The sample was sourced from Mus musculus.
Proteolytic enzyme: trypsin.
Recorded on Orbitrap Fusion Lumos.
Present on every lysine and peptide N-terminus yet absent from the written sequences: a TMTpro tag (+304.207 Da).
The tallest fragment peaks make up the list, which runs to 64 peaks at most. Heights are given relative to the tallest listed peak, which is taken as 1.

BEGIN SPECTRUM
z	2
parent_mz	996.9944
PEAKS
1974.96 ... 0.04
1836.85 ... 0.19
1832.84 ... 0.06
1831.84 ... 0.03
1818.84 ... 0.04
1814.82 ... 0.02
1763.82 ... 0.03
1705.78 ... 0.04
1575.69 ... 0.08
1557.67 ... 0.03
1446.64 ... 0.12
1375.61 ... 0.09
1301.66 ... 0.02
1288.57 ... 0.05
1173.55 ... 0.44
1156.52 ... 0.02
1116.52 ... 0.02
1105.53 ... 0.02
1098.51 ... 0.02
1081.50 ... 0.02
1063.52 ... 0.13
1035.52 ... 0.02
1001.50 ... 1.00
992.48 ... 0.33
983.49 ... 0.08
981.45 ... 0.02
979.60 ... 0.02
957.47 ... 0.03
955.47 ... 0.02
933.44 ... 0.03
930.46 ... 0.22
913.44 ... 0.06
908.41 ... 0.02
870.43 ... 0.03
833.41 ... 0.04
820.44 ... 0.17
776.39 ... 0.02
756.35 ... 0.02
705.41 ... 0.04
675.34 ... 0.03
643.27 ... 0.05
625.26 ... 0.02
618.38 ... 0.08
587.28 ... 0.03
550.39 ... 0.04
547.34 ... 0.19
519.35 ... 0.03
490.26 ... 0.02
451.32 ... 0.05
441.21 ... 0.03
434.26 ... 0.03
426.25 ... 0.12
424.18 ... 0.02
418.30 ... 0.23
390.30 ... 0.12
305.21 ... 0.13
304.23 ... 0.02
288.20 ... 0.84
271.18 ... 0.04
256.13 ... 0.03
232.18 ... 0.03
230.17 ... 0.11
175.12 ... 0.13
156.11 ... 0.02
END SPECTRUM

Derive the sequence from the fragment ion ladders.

The precursor ion at m/z 996.9944 carries charge 2+, so its neutral mass is 1991.974 Da.

The y series is read from the C-terminus and starts from water plus a proton (19.018):
y1 175.12: +156.10 = R
y2 288.20: +113.08 = L/I
y4 490.26: +202.06 = a gap that may be A + M, or C + V, or D + S (this step gives no order)
y6 675.34: +185.08 = a gap that may be A + N, or G + Q (this step gives no order)
y7 776.39: +101.05 = T
y8 833.41: +57.02 = G
y9 930.46: +97.05 = P
y10 1001.50: +71.04 = A
y11 1116.52: +115.02 = D
y12 1173.55: +57.03 = G
y13 1288.57: +115.02 = D
y14 1375.61: +87.04 = S
y15 1446.64: +71.03 = A
y16 1575.69: +129.05 = E
Subtract the last y ion from the whole peptide (MH+): 417.29 = L/I with the terminal +304.21

b ladder from the N-terminus, baseline proton = 1.007:
b1 418.30: +417.29 = L/I with the terminal +304.21
b2 547.34: +129.04 = E
b3 618.38: +71.04 = A
b4 705.41: +87.03 = S
b5 820.44: +115.03 = D
b7 992.48: +172.04 = a gap that may be D + G (this step gives no order)
b8 1063.52: +71.04 = A
b? 1705.78: +642.26 = a gap that this step does not resolve
Whole peptide (MH+, less water) minus the last b ion: 269.19 = a gap that may be L/I + R (this step gives no order)

These steps get as far as LEASDGDAPGT[185.08][202.06]LR, leaving the gaps open. Leu and Ile weigh the same, so both are written L.

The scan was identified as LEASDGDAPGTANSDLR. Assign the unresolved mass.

185.08: AN, 185.080 by calculation
202.06: SD, 202.059 by calculation
Calculated mass 1991.972 Da; observed 1991.974 Da.

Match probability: 99%
Peaks accounted for:
ion	m/z
y1+	175.12
int. PGT	256.13
y2-NH3+	271.18
y2+	288.20
tag ion	305.21
a1+	390.30
b1+	418.30
int. PGTAN	441.21
y4+	490.26
a2+	519.35
b2+	547.34
y12++	587.28
b3+	618.38
y6+	675.34
b4+	705.41
y7+	776.39
b5+	820.44
y8+	833.41
y9-NH3+	913.44
y9+	930.46
y10-H2O+	983.49
b7+	992.48
y10+	1001.50
a8+	1035.52
b8+	1063.52
y11-H2O+	1098.51
y11+	1116.52
y12-NH3+	1156.52
y12+	1173.55
y13+	1288.57
y14+	1375.61
y15+	1446.64
y16-H2O+	1557.67
y16+	1575.69
b15+	1705.78